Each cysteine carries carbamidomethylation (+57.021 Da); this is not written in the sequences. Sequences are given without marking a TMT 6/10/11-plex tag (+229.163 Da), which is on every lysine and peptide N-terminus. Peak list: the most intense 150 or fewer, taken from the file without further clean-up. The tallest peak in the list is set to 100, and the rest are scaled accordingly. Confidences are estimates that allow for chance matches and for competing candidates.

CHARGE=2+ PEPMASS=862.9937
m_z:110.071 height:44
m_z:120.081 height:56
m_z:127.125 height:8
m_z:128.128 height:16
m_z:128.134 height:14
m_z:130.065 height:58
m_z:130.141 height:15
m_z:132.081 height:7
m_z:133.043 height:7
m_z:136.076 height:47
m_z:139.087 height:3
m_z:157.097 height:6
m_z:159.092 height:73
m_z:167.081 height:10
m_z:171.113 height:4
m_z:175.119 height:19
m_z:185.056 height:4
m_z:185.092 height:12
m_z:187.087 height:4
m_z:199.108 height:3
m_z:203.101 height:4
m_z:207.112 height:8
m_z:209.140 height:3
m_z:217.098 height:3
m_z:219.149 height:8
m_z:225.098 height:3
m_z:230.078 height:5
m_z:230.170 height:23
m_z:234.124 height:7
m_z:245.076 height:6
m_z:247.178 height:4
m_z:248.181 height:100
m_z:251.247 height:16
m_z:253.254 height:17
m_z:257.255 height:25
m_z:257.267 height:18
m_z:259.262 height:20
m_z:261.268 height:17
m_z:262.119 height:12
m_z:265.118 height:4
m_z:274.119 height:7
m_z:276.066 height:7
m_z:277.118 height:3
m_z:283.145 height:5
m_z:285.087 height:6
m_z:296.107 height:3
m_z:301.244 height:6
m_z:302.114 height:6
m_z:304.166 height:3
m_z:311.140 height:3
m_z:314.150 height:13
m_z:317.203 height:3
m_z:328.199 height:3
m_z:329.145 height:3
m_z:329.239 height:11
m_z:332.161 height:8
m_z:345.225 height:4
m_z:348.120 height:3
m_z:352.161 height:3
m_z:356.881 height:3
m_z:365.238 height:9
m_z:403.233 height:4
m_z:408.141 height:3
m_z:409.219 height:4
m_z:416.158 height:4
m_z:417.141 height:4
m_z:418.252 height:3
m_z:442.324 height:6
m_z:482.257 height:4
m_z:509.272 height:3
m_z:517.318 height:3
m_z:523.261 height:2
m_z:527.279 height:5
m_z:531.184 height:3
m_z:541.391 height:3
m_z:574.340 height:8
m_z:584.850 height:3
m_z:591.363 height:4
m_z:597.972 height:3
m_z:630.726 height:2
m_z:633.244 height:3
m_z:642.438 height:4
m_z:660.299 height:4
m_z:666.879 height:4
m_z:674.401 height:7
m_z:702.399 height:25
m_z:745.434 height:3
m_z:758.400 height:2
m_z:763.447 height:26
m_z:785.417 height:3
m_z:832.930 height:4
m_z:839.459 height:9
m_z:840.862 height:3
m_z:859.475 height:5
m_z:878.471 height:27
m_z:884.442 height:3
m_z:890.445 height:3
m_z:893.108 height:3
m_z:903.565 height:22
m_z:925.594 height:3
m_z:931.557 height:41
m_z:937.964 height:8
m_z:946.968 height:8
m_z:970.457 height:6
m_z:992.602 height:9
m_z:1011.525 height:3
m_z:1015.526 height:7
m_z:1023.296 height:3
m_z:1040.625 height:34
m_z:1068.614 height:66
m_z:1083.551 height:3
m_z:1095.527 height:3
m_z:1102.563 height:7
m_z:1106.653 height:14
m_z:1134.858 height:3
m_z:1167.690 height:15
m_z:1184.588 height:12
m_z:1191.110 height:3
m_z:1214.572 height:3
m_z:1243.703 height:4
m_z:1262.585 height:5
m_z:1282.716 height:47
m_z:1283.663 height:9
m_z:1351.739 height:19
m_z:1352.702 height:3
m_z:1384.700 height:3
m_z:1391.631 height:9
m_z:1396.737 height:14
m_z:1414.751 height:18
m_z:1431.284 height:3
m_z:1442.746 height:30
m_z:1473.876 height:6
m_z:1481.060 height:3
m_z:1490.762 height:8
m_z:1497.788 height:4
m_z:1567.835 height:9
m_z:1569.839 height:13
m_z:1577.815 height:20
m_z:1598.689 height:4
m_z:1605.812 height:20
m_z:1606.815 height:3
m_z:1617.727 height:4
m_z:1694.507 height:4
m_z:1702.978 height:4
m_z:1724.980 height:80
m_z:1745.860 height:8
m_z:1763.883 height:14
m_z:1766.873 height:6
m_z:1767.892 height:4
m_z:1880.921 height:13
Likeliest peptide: VLVTLSTPFESFR [0.75]; else something else [0.25]
Precursor neutral mass: 1723.973 Da
Assignments: [(120.081, "Imm-F"), (127.125, "reporter"), (128.128, "reporter"), (128.134, "reporter"), (130.141, "reporter"), (175.119, "y1"), (230.170, "intact tag"), (301.244, "a1"), (329.239, "b1"), (409.219, "y3"), (442.324, "b2"), (541.391, "b3"), (642.438, "b4"), (925.594, "b7-H2O"), (970.457, "y8"), (1083.551, "y9"), (1184.588, "y10"), (1283.663, "y11"), (1396.737, "y12"), (1724.980, "precursor")]

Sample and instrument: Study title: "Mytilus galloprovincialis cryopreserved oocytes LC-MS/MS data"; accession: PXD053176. Derived from Mytilus galloprovincialis. Experimental condition: material: oocytes; multiplexed conditions: seawater control, DMSO 1.5 M, ethylene glycol 1.5 M, each cryoprotectant with flash freezing or monitored slow freezing; fraction: 8. Protease used: trypsin. These spectra were measured on LTQ Orbitrap Elite.